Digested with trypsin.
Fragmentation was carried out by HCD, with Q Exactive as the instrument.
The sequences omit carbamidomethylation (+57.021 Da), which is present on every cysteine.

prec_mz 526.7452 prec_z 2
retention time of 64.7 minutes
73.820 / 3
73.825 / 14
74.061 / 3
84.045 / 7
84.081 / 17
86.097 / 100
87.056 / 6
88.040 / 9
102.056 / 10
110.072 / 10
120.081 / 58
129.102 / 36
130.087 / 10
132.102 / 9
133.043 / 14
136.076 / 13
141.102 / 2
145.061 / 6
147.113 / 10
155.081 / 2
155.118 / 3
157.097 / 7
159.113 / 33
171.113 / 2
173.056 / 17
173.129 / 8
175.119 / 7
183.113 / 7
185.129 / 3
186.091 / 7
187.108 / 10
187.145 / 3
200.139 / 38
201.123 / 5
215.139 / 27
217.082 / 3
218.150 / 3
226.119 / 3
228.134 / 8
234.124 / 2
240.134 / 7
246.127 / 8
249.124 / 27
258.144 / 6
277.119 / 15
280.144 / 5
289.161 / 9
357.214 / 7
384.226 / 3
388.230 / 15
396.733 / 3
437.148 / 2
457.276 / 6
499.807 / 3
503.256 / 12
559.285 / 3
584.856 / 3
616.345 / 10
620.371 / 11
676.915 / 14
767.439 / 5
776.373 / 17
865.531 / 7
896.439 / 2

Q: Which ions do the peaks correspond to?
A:
- immonium L/I, 86.097
- immonium F, 120.081
- a(2)+, 249.124
- y(7)+, 776.373
- b(2)+, 277.119
- y(4)+, 388.230
- immonium C(cam), 133.043
- y(5)+, 503.256
- immonium E, 102.056
- y(6)+, 616.345
- y(3)+, 289.161
- immonium D, 88.040
- y(1)+, 175.119
- immonium E-H2O, 84.045
- b(3)+, 437.148

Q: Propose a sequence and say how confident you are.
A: FECLDVGGR
Reliability: secure

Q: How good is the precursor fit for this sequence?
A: The m/z calculates to 526.7451, so the error is +0.2 ppm.

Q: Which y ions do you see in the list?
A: y1, y3, y4, y5, y6 and y7.

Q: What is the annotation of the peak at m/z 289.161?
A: m/z 289.161 is identified as y(3)+, representing the last 3 residues (GGR), charge 1+.